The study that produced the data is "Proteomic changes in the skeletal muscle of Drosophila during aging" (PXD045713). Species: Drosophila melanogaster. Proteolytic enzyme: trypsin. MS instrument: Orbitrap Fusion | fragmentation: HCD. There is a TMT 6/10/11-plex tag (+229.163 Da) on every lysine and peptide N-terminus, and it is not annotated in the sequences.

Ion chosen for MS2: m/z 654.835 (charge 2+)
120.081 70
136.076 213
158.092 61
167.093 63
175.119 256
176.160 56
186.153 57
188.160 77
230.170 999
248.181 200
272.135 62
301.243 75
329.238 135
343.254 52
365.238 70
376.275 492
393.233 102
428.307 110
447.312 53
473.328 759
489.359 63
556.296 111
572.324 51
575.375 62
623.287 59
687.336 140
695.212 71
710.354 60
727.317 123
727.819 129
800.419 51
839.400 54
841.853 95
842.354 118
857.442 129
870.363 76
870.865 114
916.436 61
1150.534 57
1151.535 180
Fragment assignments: intact tag = 230.17, y1 = 175.12, Y immonium = 136.08, b3 = 687.34, b5 = 857.44, b2 = 556.30, b1 = 393.23, a1 = 365.24, y2-NH3 = 272.14, y7 = 916.44, y1-NH3 = 158.09, b4 = 800.42
Top hit: YYMLGYNR (confidence 99%)
Chemical formula: C58[13C]4H90N13[15N]O15S | Bonds covered: 6 of 7 | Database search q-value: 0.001 | From protein: Alpha spectrin, isoform B (alpha-Spec, M9PGV6) | Location: 2206-2213 | Stretches of unproven order: Y6-N7